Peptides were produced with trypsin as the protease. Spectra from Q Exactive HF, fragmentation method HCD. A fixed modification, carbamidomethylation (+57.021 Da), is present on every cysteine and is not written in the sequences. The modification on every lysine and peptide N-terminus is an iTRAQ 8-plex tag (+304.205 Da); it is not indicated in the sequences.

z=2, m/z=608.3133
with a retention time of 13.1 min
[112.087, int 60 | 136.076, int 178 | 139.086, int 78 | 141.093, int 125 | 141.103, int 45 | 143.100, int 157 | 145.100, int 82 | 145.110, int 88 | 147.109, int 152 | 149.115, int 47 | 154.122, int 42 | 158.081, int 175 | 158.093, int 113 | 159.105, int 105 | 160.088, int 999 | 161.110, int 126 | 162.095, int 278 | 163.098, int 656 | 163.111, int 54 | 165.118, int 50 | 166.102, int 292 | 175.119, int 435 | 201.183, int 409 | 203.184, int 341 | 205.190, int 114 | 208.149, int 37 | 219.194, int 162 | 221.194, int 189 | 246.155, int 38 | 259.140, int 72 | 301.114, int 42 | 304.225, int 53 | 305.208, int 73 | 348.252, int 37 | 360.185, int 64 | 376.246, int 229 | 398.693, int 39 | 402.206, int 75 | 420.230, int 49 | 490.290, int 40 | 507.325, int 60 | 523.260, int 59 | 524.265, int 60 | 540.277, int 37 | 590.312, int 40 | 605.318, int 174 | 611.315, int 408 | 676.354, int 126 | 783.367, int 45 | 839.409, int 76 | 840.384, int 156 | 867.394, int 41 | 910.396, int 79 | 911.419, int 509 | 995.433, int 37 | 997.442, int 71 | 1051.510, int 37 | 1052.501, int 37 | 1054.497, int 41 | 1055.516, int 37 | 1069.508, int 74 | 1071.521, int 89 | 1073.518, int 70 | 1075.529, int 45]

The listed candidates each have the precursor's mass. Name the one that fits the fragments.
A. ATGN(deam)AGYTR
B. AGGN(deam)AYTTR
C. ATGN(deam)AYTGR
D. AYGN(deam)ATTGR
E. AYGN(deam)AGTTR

B fits best. Series b and y, matched ions: 3 for A, 10 for B, 3 for C, 3 for D and 4 for E.

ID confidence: 0.99
Fragment matches: y1 (175.119), y4 (540.277), y5 (611.315), y7 (783.367), y8 (840.384), b1 (376.246), b3 (490.290), b4 (605.318), b5 (676.354), b6 (839.409), y1-NH3 (158.093), y2-NH3 (259.140), y3-NH3 (360.185), y4-NH3 (523.260), a1 (348.252), internal-GGN(deam)A (301.114), Imm-R-NH3 (112.087), Imm-Y (136.076)